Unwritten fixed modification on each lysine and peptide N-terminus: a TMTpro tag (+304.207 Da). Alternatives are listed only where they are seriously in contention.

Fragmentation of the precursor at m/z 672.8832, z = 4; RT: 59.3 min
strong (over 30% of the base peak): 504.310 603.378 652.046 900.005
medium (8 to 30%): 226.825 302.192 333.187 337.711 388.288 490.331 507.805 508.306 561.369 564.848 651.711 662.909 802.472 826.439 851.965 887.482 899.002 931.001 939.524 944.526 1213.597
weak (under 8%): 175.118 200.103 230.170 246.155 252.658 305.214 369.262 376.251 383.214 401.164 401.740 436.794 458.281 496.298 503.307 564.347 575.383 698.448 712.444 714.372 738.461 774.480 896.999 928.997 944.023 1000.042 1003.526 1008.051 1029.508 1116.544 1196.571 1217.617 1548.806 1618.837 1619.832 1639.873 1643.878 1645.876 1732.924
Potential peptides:
#1 AQVAQIAGKPSSEVSMIHAR, almost certain
Modified residues: only the fixed ones
Monoisotopic mass: 2687.5038 Da
Observed mass: 2687.504 Da
Order not shown by the fragments: G8-K9, S12-V14, S15-M16
Peaks accounted for: 175.12 = y1, 246.16 = y2, 305.21 = cleaved tag, 376.25 = b1, 383.21 = y3, 401.16 = internal PSSE, 496.30 = y4, 504.31 = b2, 561.37 = internal AGK, 575.38 = a3, 603.38 = b3, 714.37 = y6, 738.46 = b9²⁺, 774.48 = a5, 802.47 = b5, 851.97 = y13²⁺, 887.48 = y14²⁺, 944.02 = y15²⁺, 944.53 = y15²⁺ 13C, 1008.05 = y16²⁺, 1029.51 = y9, 1116.54 = y10, 1196.57 = y11-NH3, 1213.60 = y11

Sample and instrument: Protease for the digest: trypsin. Mass spectrometer: Orbitrap Fusion Lumos.